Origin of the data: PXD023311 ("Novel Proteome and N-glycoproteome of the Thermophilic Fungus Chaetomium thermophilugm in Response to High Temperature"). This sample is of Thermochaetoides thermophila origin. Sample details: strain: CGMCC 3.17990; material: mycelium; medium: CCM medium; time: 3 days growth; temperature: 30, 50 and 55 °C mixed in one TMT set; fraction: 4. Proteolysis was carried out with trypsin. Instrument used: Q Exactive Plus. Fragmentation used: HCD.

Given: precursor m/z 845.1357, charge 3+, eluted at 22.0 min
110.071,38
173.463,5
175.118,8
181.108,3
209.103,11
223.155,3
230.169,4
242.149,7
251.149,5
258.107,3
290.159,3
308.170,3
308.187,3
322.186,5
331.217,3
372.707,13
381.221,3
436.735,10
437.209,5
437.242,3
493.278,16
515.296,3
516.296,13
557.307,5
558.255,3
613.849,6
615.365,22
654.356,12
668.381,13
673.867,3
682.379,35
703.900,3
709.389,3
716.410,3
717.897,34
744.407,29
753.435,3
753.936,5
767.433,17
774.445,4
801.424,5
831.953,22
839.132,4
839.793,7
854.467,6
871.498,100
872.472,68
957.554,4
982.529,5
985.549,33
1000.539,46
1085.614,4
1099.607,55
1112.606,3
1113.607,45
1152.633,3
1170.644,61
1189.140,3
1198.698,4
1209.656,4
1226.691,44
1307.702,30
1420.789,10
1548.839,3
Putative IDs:
1. [+229.1629]-TGQVEQIQLHAVEPGTTINIR (99%)
Modifications: a TMT 6/10/11-plex tag on the N-terminus; Formula: C107[13C]4H186N31[15N]O35; Monoisotopic mass: 2532.3863 Da; Error: -0.4 ppm; Intensity explained: 87%; Backbone bonds with an ion: 14 of 20; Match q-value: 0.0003; From protein: Hsp90 chaperone protein kinase-targeting subunit (CTHT_0026190, G0S6B8); Order not shown by the fragments: G2-Q3, G15-I20
Fragment annotation: y1 175.118 | y7 774.445 | y8 871.498 | y9 1000.539 | y10 1099.607 | y11 1170.644 | y12 1307.702 | y12^2 654.356 | y13 1420.789 | y14 1548.839 | b1 331.217 | b3 516.296 | b4 615.365 | b5 744.407 | b6 872.472 | b7 985.549 | b8 1113.607 | b9 1226.691 | b10^2 682.379 | b11^2 717.897 | b12^2 767.433 | b13^2 831.953 | y9-H2O 982.529 | y11-H2O 1152.633 | b9-NH3 1209.656 | b10-NH3^2 673.867 | b11-NH3^2 709.389 | a5 716.410 | a7 957.554 | a8 1085.614 | a9 1198.698 | p-H2O^3 839.132 | internal-HA-CO 181.108 | internal-HA 209.103 | internal-LH-CO 223.155 | internal-QI 242.149 | internal-LH 251.149 | internal-EQ 258.107 | internal-HAV 308.170 | internal-LHA 322.186 | imm. H 110.071 | cleaved tag 230.169